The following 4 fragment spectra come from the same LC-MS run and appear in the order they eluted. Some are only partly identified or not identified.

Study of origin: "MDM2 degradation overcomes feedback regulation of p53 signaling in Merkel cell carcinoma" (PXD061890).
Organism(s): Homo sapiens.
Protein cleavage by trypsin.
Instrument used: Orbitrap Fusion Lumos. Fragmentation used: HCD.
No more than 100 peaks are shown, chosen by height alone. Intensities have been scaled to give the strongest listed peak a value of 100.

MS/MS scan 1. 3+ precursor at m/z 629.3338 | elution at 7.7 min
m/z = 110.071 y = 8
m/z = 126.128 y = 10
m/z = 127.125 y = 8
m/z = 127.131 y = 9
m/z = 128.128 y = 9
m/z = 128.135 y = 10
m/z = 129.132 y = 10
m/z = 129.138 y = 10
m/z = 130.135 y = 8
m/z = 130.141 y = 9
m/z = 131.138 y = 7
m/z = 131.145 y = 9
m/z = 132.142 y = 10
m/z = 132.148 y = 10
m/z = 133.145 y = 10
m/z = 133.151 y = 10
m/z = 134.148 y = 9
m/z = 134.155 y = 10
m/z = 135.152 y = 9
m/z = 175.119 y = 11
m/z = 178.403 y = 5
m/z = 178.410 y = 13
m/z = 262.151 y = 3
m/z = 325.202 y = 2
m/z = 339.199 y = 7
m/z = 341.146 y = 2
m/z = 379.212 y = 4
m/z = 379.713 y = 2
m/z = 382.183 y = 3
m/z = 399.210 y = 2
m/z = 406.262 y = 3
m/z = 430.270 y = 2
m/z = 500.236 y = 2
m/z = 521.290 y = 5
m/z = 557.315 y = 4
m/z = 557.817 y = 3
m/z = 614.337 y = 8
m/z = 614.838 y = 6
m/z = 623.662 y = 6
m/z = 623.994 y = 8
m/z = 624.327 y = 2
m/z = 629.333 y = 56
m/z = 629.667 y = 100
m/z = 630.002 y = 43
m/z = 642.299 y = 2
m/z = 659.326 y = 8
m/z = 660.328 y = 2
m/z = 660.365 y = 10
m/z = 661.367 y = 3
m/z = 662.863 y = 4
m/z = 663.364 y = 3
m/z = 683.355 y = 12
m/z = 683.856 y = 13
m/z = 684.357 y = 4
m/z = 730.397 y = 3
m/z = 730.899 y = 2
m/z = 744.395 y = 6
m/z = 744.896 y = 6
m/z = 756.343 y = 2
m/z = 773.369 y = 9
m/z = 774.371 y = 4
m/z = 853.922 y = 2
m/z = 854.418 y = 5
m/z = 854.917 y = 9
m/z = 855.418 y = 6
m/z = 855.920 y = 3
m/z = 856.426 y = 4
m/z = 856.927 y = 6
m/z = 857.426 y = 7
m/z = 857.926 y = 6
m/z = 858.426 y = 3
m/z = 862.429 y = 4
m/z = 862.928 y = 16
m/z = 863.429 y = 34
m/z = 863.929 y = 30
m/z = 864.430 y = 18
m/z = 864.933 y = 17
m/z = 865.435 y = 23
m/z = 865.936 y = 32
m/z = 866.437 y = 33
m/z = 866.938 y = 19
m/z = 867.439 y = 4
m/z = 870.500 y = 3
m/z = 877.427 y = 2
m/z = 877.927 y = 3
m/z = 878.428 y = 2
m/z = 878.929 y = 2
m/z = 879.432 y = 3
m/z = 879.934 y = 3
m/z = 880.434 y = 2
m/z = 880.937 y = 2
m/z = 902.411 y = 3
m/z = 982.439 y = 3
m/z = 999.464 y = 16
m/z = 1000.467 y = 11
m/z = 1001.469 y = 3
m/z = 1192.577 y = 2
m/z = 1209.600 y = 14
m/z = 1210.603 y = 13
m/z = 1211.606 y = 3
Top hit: no peptide assigned

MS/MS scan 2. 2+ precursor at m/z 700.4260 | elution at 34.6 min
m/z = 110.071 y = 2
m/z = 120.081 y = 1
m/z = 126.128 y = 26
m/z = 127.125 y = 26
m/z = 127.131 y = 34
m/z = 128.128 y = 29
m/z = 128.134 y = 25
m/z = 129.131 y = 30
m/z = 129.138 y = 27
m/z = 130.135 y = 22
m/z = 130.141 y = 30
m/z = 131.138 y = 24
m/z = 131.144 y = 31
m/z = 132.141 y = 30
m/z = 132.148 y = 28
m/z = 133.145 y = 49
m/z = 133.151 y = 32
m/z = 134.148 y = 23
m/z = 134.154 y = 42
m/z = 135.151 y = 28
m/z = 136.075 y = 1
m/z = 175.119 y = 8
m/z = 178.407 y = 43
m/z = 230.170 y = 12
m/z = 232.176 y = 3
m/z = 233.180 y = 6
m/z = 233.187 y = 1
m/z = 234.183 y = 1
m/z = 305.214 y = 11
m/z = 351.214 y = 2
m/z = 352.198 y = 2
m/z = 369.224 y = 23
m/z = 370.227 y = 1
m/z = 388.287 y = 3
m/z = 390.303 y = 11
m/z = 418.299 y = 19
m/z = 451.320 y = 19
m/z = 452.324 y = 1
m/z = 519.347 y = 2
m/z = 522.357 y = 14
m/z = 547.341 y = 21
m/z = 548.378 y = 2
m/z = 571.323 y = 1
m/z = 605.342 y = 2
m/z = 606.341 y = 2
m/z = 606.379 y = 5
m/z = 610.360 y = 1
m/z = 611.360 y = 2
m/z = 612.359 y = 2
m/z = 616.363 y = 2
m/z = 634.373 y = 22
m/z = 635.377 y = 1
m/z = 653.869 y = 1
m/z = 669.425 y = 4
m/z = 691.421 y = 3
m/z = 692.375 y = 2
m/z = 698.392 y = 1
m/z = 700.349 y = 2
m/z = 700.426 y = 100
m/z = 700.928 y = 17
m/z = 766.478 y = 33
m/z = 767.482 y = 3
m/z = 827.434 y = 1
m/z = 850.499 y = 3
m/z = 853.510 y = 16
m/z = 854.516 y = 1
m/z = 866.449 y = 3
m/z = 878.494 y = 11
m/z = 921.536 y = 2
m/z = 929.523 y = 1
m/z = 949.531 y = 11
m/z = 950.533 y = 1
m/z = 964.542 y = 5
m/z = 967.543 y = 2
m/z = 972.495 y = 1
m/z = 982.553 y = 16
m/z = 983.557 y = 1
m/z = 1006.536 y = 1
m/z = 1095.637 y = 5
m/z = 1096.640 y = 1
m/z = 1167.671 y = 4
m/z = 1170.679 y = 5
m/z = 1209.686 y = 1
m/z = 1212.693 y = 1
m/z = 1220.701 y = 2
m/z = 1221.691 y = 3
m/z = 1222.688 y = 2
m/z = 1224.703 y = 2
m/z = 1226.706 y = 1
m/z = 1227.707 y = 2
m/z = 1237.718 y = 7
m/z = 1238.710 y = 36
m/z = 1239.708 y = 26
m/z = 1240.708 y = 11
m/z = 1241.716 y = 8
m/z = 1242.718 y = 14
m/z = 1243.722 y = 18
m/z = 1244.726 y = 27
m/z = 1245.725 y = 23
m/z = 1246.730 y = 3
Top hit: (tmtpro)-IESPFAK(tmtpro) [0.90]
Monoisotopic mass: 1398.8368 Da | Intensity explained: 72% | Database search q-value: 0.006
Annotated peaks: 700.43 prec++, 133.15 reporter ion, 134.15 reporter ion, 127.13 reporter ion, 766.48 y4, 133.15 reporter ion, 131.14 reporter ion, 129.13 reporter ion, 132.14 reporter ion, 130.14 reporter ion, 128.13 reporter ion, 135.15 reporter ion, 132.15 reporter ion, 129.14 reporter ion, 126.13 reporter ion, 127.13 reporter ion, 128.13 reporter ion, 131.14 reporter ion, 134.15 reporter ion, 634.37 b3, 130.14 reporter ion, 547.34 b2, 451.32 y1, 418.30 b1, 700.93 prec++ 13C, 982.55 y6, 853.51 y5, 522.36 y2, 305.21 intact tag, 390.30 a1, 878.49 b5, 949.53 b6, 964.54 y6-H2O, 606.38 a3, 669.43 y3, 850.50 a5, 691.42 prec-H2O++, 767.48 y4 13C, 519.35 a2, 921.54 a6, 616.36 b3-H2O, 983.56 y6 13C, 854.52 y5 13C, 120.08 imm F, 452.32 y1 13C, 635.38 b3 13C, 950.53 b6 13C

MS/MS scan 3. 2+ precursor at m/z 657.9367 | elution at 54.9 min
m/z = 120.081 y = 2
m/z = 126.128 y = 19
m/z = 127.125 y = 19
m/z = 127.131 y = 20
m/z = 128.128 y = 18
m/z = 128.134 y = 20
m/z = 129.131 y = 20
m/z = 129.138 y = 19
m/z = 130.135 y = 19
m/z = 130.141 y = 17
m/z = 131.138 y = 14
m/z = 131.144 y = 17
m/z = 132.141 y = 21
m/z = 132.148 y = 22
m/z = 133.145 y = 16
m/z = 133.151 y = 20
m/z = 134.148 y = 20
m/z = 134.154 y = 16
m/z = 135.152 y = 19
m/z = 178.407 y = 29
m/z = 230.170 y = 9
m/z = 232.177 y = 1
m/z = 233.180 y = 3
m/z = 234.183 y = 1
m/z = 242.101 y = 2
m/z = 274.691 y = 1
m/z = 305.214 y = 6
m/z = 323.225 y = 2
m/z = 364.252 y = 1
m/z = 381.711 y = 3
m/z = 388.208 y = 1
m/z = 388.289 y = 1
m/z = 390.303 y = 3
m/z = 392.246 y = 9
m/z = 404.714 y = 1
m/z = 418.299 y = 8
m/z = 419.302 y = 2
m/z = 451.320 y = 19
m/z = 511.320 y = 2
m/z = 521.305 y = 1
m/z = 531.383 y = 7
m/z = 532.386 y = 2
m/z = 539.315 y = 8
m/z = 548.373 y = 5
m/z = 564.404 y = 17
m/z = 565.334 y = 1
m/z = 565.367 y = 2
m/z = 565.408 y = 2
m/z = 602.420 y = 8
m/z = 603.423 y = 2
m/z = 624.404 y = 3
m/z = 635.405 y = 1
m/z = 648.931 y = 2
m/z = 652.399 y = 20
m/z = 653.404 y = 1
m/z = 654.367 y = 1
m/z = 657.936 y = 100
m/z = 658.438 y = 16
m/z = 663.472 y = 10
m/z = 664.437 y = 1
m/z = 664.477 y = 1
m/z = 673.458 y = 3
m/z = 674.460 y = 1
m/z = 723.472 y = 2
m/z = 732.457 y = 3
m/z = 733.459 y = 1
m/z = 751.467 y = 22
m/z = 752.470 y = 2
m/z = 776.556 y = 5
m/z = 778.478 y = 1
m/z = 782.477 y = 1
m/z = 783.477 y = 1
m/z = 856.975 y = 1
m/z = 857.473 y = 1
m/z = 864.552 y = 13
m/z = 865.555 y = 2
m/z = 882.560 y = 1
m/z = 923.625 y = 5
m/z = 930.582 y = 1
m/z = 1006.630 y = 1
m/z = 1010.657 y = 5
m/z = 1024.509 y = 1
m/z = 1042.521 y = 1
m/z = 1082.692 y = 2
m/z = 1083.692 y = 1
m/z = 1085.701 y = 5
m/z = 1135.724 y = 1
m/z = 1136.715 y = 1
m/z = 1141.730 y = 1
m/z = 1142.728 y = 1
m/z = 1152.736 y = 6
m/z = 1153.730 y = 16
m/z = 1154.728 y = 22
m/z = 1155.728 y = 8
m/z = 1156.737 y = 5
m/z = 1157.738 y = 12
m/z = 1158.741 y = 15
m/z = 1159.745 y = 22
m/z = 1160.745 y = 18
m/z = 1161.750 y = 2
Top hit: none found

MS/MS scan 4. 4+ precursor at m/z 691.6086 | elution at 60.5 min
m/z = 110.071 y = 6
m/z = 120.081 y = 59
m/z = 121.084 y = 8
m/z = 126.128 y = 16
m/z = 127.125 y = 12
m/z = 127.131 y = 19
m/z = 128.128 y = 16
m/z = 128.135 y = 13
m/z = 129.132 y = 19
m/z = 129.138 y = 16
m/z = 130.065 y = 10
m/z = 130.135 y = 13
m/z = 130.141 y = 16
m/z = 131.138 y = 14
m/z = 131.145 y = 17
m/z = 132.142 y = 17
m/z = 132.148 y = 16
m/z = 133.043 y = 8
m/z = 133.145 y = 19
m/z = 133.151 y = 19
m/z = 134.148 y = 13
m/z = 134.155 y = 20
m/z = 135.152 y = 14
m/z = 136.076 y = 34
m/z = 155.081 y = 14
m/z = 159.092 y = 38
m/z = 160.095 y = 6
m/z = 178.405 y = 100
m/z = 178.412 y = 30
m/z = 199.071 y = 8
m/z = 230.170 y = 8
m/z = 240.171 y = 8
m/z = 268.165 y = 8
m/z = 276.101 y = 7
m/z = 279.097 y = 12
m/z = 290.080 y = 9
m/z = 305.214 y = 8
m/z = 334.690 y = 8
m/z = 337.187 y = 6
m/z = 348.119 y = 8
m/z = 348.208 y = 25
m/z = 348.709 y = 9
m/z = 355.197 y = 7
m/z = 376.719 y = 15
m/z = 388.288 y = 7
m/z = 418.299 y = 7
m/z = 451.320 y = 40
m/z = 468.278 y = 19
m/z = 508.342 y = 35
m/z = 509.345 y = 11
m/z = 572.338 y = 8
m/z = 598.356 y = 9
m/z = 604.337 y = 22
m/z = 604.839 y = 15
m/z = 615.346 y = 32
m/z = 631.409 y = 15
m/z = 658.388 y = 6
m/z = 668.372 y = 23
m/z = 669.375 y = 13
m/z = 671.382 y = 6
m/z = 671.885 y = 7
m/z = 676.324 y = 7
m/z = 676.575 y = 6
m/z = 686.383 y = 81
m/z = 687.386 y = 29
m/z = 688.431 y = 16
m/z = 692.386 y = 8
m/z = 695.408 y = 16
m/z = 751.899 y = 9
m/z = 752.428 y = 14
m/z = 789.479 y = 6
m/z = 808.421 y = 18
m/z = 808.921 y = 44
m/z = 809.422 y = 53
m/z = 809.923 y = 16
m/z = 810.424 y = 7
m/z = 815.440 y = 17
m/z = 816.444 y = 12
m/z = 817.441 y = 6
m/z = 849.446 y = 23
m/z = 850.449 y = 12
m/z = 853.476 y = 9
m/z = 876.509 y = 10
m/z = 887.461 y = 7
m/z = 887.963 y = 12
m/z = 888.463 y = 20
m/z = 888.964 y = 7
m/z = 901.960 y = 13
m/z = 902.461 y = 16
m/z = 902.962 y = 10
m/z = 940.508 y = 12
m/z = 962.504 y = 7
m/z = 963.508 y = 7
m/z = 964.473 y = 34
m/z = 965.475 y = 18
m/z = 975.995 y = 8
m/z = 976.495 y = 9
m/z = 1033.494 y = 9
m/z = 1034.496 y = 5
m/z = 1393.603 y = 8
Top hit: (tmtpro)-LHTGERPFVC(cam)NWFFC(cam)GK(tmtpro) [0.95]
Monoisotopic mass: 2762.4071 Da | Intensity explained: 41% | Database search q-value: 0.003
Annotated peaks: 120.08 imm F, 451.32 y1, 159.09 imm W, 508.34 y2, 348.21 b4-H2O++, 668.37 y3, 134.16 reporter ion, 133.15 reporter ion, 129.13 reporter ion, 133.15 reporter ion, 127.13 reporter ion, 808.42 b11++, 815.44 y4, 131.15 reporter ion, 132.14 reporter ion, 129.14 reporter ion, 130.14 reporter ion, 132.15 reporter ion, 128.13 reporter ion, 126.13 reporter ion, 131.14 reporter ion, 135.15 reporter ion, 130.14 reporter ion, 134.15 reporter ion, 669.38 y3 13C, 128.14 reporter ion, 127.13 reporter ion, 816.44 y4 13C, 509.35 y2 13C, 348.71 b4-H2O++ 13C, 121.08 imm F 13C, 334.69 y3++, 133.04 imm C(cam), 305.21 intact tag, 963.51 y5 13C, 962.50 y5, 418.30 b1, 671.89 b9++ 13C, 817.44 y4 13C2, 671.38 b9++, 160.10 imm W 13C, 110.07 imm H
Probable co-eluting peptide: (tmtpro)-YFAYDC(cam)EASFPGISTGPM(ox)K(tmtpro), charge 4, m/z 692.09; its peaks: 598.36 y2, 615.35 b2, 686.38 b3, 695.41 y3, 752.43 y4, 849.45 b4, 853.48 y5, 940.51 y6, 964.47 b5